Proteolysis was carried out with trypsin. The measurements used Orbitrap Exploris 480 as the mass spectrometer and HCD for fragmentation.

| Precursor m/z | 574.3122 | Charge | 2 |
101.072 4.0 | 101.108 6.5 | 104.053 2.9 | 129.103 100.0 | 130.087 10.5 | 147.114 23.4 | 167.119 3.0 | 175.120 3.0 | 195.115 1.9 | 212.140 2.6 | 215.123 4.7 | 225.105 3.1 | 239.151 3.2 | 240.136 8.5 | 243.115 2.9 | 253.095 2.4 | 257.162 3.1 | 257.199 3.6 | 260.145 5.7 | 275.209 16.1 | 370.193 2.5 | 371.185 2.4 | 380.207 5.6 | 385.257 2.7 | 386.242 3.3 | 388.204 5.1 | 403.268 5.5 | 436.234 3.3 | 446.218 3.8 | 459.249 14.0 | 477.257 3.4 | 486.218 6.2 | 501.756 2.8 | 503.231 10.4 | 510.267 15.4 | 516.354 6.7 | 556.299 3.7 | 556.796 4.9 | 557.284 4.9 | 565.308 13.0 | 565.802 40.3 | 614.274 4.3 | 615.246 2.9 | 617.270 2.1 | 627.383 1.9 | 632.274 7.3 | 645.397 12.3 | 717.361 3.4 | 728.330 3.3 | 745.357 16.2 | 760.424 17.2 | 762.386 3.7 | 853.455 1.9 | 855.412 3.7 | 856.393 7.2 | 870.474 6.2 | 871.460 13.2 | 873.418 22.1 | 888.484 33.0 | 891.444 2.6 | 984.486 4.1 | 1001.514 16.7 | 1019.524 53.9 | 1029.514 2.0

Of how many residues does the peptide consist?
Peptide length = 9 residues.

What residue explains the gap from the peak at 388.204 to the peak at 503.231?
The step is 115.027; aspartate (D) has residue mass 115.027 and matches it.

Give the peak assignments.
  129.103 y1-H2O
  1019.524 y8
  565.802 precursor-NH3^2
  888.484 y7
  147.114 y1
  873.418 b7
  760.424 y6
  1001.514 b8
  745.357 b6
  275.209 y2
  510.267 y8^2
  871.460 y7-NH3
  565.308 precursor-H2O^2
  645.397 y5
  130.087 y1-NH3
  503.231 b4
  632.274 b5
  856.393 b7-NH3
  516.354 y4
  101.108 a1
  870.474 y7-H2O
  260.145 b2
  403.268 y3
  388.204 b3
  984.486 b8-NH3
  101.072 imm Q
  855.412 b7-H2O
  257.199 y2-H2O
  717.361 a6
  728.330 b6-NH3
  436.234 y7-NH3^2
  386.242 y3-NH3
  257.162 int(QK)
  104.053 imm M
  615.246 b5-NH3
  243.115 b2-NH3
  501.756 y8-NH3^2
  385.257 y3-H2O
  370.193 b3-H2O
  627.383 y5-H2O

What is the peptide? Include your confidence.
KMQDELQKK
ID confidence: almost certain
Next best: nothing close